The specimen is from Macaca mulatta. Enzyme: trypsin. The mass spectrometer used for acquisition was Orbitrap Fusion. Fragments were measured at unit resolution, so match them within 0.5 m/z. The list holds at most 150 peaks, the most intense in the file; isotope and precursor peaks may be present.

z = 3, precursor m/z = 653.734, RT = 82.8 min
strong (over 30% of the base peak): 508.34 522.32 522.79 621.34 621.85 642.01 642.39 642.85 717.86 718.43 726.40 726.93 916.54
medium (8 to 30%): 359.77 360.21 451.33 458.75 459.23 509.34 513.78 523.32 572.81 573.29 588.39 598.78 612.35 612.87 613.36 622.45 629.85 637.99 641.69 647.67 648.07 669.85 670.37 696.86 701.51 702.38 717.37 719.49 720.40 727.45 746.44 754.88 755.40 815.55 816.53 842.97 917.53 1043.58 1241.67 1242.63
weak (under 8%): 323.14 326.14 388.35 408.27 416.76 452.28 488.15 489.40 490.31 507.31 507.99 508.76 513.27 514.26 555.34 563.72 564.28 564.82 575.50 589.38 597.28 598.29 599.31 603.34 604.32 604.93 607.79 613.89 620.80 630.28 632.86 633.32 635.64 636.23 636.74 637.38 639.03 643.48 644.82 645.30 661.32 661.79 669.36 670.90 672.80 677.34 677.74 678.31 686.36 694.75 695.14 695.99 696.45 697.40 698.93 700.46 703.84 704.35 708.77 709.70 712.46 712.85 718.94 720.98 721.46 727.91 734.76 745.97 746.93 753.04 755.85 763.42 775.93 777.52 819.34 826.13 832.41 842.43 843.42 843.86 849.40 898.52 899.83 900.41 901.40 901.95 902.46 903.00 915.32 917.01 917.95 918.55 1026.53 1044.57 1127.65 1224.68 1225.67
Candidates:
  [TMTpro]-ALVLNTPNNPLGK[TMTpro] (0.99)
Formula: C76[13C]14H153N19[15N]4O24
Intensity explained: 38%
Bond coverage: 9 of 12
Residues the ladder does not order: A1-L2, P7-N9
Annotation:
* 451.33 = y1 +K[TMTpro]
* 508.34 = y2 +G
* 718.43 = y4 +PL
* 359.77 = y4++
* 1043.58 = y7 +PNN
* 522.32 = y7++
* 572.81 = y8++ +T
* 629.85 = y9++ +N
* 489.40 = b2 +[TMTpro]-AL
* 588.39 = b3 +V
* 701.51 = b4 +L
* 815.55 = b5 +N
* 916.54 = b6 +T
* 458.75 = b6++
* 621.85 = b9++ +PNN
* 669.85 = b10++ +P
* 726.40 = b11++ +L
* 754.88 = b12++ +G
* 612.35 = b9-H2O++
* 1241.67 = b9 or y9-NH3
* 648.07 = parent-H2O+++
* 452.28 = y1 iso1
* 589.38 = b3 iso1
* 702.38 = b4 iso1
* 816.53 = b5 iso1
* 1044.57 = y7 iso1